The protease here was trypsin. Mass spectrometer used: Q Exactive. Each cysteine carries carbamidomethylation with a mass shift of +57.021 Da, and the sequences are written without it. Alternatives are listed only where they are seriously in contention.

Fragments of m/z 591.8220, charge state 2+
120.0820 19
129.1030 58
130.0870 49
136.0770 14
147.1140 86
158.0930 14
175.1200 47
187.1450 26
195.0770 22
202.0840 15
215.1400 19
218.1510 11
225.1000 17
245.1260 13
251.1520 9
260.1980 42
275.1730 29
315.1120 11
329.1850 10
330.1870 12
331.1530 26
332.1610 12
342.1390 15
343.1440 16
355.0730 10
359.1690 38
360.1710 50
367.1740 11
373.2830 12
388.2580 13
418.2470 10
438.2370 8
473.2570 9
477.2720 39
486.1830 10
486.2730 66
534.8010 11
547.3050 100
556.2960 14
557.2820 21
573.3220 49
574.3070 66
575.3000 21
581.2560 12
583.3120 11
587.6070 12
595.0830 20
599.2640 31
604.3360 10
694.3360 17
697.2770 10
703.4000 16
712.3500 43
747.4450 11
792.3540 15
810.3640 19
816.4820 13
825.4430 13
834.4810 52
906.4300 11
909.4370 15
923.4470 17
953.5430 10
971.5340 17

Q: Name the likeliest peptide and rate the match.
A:
1. NPHSCTILIK (99%)

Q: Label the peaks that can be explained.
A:
mz,ion
129.10,y1-18
130.09,y1-17
147.11,y1
195.08,b2-17
260.20,y2
331.15,b3-18
373.28,y3
477.27,y8-18^2
486.18,int HSCT
486.27,y8^2
534.80,y9^2
583.31,precursor-17^2
697.28,b6
747.45,y6
792.35,b7-18
810.36,b7
834.48,y7
923.45,b8
971.53,y8

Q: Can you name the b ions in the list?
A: b6, b7 and b8.

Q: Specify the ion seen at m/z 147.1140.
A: Peak m/z 147.1140 -> y1: the last residue (K), charge 1+.

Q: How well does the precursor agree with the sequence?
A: The deviation from the calculated m/z of 591.8186 is +5.7 ppm.